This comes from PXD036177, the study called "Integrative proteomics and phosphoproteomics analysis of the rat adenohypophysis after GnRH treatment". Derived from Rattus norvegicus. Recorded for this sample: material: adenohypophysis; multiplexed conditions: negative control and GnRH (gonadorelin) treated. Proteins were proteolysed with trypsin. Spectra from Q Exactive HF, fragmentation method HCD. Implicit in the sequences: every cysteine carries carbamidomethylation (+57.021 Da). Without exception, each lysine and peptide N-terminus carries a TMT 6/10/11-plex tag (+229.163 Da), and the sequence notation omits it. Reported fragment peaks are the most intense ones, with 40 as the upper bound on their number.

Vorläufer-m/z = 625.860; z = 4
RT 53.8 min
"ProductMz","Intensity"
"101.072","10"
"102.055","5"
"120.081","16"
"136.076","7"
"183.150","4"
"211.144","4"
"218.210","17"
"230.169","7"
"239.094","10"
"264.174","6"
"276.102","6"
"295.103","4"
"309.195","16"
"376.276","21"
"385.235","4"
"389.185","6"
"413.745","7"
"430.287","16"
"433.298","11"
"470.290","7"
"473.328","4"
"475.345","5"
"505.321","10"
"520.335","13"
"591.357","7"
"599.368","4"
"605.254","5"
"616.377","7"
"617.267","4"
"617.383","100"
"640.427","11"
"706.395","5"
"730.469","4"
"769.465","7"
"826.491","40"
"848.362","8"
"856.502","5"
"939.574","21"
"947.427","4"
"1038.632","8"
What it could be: {"SIPLEGLVQSELM(+15.99)QLPSGK": 0.99}
Modifications: oxidation on M13
Backbone bonds with an ion: 11 of 18
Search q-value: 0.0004
Peak assignments: 101.07 [imm(Q)] | 102.06 [imm(E)] | 183.15 [int IP-CO] | 211.14 [int IP] | 230.17 [tag ion] | 276.10 [int M(+15.99)Q] | 309.20 [y(4) 2+] | 376.28 [y(1)] | 389.19 [int LM(+15.99)Q] | 430.29 [b(2)] | 433.30 [y(2)] | 520.34 [y(3)] | 599.37 [y(4)-H2O] | 617.38 [y(4)] | 640.43 [b(4)] | 730.47 [y(5)] | 769.47 [b(5)] | 826.49 [b(6)] | 939.57 [b(7)] | 1038.63 [b(8)]